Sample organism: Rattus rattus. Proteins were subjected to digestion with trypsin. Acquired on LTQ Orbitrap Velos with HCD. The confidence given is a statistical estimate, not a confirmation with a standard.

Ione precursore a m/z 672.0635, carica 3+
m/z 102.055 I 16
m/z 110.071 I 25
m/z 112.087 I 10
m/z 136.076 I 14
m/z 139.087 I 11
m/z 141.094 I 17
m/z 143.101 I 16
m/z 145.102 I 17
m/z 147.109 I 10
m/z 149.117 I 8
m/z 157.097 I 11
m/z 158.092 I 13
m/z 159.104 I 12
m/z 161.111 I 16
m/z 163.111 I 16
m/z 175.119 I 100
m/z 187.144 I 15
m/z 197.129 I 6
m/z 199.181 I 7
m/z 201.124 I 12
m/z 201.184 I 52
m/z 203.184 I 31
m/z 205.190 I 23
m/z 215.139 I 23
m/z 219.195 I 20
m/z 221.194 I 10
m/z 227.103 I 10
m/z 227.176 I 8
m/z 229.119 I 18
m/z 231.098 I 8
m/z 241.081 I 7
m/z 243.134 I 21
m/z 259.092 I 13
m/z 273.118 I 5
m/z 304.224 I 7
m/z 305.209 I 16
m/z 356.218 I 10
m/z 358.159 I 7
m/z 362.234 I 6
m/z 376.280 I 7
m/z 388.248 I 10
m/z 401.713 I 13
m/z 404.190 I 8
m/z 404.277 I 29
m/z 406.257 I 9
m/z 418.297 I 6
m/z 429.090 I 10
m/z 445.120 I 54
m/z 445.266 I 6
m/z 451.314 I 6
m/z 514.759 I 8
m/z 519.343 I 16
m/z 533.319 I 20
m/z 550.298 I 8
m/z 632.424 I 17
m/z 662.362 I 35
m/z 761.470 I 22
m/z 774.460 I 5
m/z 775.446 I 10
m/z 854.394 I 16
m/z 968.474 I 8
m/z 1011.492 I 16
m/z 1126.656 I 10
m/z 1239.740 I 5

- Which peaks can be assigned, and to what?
  imm. E at 102.055 | imm. R-NH3 at 112.087 | y1-NH3 at 158.092 | y1 at 175.119 | y2-NH3 at 273.118 | whole tag at 305.209 | internal EIL at 356.218 | a1 at 376.280 | b1 at 404.277 | b2 at 533.319 | y4 at 550.298 | b3 at 662.362 | b4 at 775.446 | y7 at 1126.656 | y8 at 1239.740

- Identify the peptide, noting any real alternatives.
  1) [iTRAQ8plex]-VEEILSGK[iTRAQ8plex]LFDR - near certain, 99%

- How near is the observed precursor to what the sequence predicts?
  From the calculated m/z, 672.0646, an error of -1.7 ppm follows.

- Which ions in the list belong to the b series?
  b1, b2, b3 and b4.

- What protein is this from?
  Fatty acyl-CoA reductase 1 (Far1, Q66H50, Rattus norvegicus), residues 56 to 67.

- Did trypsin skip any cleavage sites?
  The enzyme failed to cut after K8, giving a count of 1.